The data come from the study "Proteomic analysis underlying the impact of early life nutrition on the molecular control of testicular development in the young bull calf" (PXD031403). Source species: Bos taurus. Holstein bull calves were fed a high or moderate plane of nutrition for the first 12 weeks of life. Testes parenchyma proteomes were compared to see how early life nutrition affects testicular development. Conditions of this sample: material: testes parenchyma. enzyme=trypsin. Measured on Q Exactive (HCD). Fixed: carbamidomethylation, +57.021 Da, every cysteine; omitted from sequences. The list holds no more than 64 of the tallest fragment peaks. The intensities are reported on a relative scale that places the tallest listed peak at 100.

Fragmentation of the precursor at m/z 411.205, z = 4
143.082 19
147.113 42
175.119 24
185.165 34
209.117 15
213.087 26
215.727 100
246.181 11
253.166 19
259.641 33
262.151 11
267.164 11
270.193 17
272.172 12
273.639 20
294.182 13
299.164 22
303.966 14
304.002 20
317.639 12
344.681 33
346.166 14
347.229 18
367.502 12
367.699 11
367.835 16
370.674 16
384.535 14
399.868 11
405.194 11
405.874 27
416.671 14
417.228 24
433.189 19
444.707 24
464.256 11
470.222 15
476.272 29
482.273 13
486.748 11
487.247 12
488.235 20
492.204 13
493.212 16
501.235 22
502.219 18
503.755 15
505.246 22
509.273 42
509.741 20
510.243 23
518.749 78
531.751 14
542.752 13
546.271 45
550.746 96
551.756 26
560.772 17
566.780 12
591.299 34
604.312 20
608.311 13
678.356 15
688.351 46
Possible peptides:
1. IVHGTHGSGESATNFK | 90%
Modified residues: none
Molecular formula: C70H108N22O24
Calculated mass: 1640.7907 Da
Share of listed intensity explained: 13%
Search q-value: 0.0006
Measured neutral mass: 1640.791 Da
Order not fixed by the main ion series: V2-E10, T13-N14
Assigned peaks: 147.11 y1 | 509.27 y4 | 185.17 a2 | 510.24 y15^3+ | 488.24 b10^2+ | 531.75 b11^2+ | 294.18 y2
Probable second peptide in the scan: IRM(ox)EPDETVK/3 at m/z 411.88, with 246.18 y2 | 270.19 b2 | 347.23 y3 | 417.23 b3 | 476.27 y4 | 546.27 b4 | 591.30 y5 | 688.35 y6